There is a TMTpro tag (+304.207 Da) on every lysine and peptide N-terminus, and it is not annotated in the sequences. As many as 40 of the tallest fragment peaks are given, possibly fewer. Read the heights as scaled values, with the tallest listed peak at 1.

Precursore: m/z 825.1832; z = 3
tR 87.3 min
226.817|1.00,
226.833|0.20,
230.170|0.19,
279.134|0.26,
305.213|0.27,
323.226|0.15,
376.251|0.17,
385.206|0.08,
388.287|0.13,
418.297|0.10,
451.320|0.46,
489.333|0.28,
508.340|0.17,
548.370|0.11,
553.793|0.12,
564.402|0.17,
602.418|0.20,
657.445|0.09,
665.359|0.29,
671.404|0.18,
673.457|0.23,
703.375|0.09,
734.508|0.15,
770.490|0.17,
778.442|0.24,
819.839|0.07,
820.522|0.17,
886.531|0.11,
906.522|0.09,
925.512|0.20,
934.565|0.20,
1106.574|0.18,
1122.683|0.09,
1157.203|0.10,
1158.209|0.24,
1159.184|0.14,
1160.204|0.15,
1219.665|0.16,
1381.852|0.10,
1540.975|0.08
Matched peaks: 451.320 = y1, 564.402 = y2, 734.508 = y4, 657.445 = y6++, 770.490 = y8++, 376.251 = b1, 489.333 = b2, 602.418 = b3, 673.457 = b4, 820.522 = b5, 934.565 = b6, 305.213 = tag ion
Best hit: ALIAFNPEFKGILK - firm
Calculated mass: 2472.5290 Da
Explained intensity: 34%
Backbone bonds with an ion: 10 of 13
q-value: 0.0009
Protein: Small ribosomal subunit protein uS9 (rpsI, Q6MQH4)
Position in protein: 88-101
Observed mass: 2472.528 Da
Residues the ladder does not order: P7-E8, F9-K10, G11-I12

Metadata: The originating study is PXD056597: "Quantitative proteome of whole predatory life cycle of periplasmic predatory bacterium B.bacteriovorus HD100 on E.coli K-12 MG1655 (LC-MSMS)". Sample species: Bdellovibrio bacteriovorus HD100. The sample: strain: HD100 and K-12 MG1655; material: cell pellet; genotype: wild type; medium: Ca/HEPES buffer. Digestion protease: trypsin. Recorded on Orbitrap Fusion Lumos.